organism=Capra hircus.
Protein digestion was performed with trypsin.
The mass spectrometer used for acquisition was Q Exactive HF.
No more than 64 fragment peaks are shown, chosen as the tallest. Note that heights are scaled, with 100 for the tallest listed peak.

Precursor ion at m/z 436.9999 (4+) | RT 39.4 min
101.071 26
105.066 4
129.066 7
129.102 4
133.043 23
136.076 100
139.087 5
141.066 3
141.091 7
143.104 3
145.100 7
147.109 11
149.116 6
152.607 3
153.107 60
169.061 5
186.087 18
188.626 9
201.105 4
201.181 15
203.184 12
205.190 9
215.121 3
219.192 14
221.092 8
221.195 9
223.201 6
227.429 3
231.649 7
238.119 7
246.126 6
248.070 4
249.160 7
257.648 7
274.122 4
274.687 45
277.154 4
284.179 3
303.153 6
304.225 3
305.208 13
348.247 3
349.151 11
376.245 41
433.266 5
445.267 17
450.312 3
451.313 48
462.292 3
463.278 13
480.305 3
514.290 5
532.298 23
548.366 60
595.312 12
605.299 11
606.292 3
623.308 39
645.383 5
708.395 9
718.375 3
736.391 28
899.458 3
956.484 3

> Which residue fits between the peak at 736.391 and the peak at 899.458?
Observed 163.067, residue mass 163.063, matched to tyrosine (Y).

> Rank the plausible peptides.
[+304.2054]-ASC[+57.0215]LYGQLPK[+304.2054]
How sure: 99%

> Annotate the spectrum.
y1 = 451.313; y2 = 548.366; y2++ = 274.687; b1 = 376.245; b2 = 463.278; b3 = 623.308; b4 = 736.391; b5 = 899.458; b6 = 956.484; b2-H2O = 445.267; b3-H2O = 605.299; b4-H2O = 718.375; a1 = 348.247; a3 = 595.312; a4 = 708.395; GQ internal = 186.087; YG internal = 221.092; C[+57.0215]L-CO internal = 246.126; SC[+57.0215] internal = 248.070; LY-CO internal = 249.160; C[+57.0215]L internal = 274.122; LY internal = 277.154; YGQ internal = 349.151; Imm-Q = 101.071; Imm-C(cam) = 133.043; Imm-Y = 136.076; tag ion = 305.208

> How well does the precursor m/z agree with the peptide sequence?
Calc. m/z 437.0024, error -5.6 ppm.

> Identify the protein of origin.
Glutathione S-transferase P (GSTP1, Q9TTY8), residues 46 to 55 (not unique: other genes encoding it, 6).